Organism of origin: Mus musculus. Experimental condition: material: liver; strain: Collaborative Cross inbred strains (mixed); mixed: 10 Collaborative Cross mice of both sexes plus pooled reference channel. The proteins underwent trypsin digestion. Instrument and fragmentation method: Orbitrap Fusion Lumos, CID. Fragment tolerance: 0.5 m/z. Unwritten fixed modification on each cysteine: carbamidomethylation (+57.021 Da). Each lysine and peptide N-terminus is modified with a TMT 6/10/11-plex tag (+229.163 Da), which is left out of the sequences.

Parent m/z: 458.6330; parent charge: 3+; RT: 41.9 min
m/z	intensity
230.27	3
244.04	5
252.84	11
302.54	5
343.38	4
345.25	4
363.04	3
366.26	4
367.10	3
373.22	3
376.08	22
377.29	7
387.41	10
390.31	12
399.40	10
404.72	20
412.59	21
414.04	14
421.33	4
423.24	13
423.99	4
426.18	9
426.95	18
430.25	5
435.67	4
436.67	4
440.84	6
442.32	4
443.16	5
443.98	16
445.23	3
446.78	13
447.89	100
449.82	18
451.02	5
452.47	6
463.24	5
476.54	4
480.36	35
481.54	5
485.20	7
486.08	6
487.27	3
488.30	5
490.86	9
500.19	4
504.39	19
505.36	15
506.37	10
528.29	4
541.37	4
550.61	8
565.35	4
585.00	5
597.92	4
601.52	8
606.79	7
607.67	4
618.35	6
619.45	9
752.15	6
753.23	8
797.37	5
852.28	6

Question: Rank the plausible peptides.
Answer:
1. LHPPVLLISR, probability 95%

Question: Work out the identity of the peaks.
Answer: y4 (488.30) | y5 (601.52) | y7++ (399.40) | y8++ (447.89) | b1 (343.38) | b2 (480.36) | b5++ (387.41) | b6++ (443.98) | y7-H2O++ (390.31) | b2 iso1 (481.54)

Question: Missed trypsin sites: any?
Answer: Missed cleavages: none.

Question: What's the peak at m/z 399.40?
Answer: That peak, m/z 399.40, is y7++: the last 7 residues (PVLLISR), charge 2+.

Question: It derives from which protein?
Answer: Cytochrome P450 CYP4F13 (Cyp4f13, Q99N19), residues 390 to 399.